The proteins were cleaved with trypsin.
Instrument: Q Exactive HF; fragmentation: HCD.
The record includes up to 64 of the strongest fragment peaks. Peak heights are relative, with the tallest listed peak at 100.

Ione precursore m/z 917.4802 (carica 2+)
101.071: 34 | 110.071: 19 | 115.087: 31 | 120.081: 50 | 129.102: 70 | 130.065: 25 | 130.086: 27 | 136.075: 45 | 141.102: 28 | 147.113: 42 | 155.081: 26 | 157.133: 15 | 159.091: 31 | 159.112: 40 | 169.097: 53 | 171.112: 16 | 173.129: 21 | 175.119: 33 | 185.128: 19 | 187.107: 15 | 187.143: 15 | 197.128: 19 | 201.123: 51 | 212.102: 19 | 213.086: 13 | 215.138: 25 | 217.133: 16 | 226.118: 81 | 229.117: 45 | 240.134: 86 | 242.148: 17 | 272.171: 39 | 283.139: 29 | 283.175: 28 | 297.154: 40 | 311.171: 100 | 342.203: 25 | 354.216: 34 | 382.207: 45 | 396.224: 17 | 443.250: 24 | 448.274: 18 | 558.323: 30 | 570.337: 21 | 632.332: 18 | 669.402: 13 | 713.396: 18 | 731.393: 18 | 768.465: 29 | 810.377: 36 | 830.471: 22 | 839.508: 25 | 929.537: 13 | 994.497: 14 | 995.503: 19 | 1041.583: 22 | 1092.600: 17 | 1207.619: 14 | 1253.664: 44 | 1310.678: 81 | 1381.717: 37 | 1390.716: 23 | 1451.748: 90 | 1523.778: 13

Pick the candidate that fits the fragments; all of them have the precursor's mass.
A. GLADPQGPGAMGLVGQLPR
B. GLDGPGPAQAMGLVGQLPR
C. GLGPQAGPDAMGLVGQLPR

C: GLGPQAGPDAMGLVGQLPR. Per candidate, the matched b and y ions number 8 for A, 7 for B and 10 for C.

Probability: 0.90
Matched peaks:
175.12: y1
272.17: y2
570.34: y5
669.40: y6
839.51: y8
1041.58: y10
1253.66: y12
1310.68: y13
1381.72: y14
171.11: b2
101.07: immonium Q